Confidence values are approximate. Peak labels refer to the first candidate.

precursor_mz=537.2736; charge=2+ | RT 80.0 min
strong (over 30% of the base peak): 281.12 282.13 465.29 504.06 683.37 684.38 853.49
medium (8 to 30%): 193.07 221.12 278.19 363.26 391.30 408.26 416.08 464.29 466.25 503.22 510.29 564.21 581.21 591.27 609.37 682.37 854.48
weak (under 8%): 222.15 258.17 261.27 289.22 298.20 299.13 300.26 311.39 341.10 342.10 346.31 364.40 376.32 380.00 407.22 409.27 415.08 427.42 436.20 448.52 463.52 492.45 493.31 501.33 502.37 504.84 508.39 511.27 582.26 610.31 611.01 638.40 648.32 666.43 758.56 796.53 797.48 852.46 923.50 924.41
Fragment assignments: 408.26 = y3 +PC[+57.0215]K[+4.0251], 465.29 = y4 +G, 683.37 = y6 +FA, 796.53 = y7 +L, 853.49 = y8 +G, 221.12 = b2 +GY, 278.19 = b3 +G, 391.30 = b4 +L, 609.37 = b6 +FA, 923.50 = b9 +GPC[+57.0215], 591.27 = b6-18, 648.32 = b7-18, 193.07 = a2, 363.26 = a4, 510.29 = a5, 638.40 = a7, 409.27 = y3 isotope, 466.25 = y4 isotope, 610.31 = b6 isotope, 684.38 = y6 isotope, 797.48 = y7 isotope, 854.48 = y8 isotope, 924.41 = b9 isotope
Best hit: GYGLFAGPC[+57.0215]K[+4.0251]
Confidence: confident, 99%
Mods: carbamidomethylation on C9 and a SILAC label on K10; Molecular formula: C49H68[2H]4N12O13S; Cleavages seen: 6 of 9; Species: Homo sapiens

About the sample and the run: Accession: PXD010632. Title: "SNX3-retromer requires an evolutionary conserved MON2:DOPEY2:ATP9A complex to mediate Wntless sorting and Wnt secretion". Species of origin: Homo sapiens. Sample details: strain: RPE-1; material: cell lysate; extract: GFP nanotrap immunoprecipitation; silac channels: GFP (light), GFP-SNX3 (medium), GFP-SNX12 (heavy). Proteins were subjected to digestion with trypsin. Setup: LTQ Orbitrap Velos, CID. Low-resolution MS/MS; allow 0.5 m/z on fragment masses.